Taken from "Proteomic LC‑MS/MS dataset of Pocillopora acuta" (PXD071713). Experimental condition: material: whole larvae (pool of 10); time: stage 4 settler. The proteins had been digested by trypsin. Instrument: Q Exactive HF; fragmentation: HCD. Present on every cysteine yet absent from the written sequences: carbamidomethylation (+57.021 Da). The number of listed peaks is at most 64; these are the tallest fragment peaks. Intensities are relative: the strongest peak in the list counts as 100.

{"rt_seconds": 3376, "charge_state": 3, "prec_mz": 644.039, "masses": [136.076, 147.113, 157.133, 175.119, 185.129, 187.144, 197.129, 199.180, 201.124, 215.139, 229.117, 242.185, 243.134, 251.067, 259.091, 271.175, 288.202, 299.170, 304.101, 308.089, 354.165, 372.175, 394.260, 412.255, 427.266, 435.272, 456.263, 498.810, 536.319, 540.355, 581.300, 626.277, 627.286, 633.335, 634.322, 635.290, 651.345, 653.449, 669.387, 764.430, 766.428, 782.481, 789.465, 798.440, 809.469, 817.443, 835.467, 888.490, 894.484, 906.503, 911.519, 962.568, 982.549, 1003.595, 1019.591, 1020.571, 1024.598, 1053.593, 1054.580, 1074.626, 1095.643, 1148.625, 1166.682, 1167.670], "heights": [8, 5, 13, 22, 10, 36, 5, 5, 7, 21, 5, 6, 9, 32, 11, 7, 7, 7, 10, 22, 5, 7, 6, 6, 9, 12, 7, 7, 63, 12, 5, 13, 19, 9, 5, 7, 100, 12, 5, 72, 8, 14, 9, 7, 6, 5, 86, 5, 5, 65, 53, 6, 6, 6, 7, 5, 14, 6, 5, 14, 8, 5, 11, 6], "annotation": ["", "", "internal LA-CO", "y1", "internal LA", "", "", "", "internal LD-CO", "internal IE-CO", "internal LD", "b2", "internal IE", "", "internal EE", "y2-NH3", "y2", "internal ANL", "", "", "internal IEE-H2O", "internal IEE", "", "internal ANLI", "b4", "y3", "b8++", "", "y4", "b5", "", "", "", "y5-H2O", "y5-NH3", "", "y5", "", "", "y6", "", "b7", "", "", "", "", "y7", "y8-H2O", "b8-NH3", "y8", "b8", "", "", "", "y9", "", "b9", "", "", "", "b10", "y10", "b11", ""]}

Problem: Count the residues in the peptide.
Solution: Residue count: 17.

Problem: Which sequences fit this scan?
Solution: LKANLIEELAALDTFLR
Match confidence: 0.99

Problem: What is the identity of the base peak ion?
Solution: The ion observed at m/z 651.345 is y5. It represents the last 5 residues (DTFLR), charge 1+.

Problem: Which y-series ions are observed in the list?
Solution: y1, y2, y3, y4, y5, y6, y7, y8, y9 and y10.

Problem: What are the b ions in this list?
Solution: b2, b4, b5, b7, b8, b9, b10 and b11.

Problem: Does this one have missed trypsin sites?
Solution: 1 left uncut: after K2.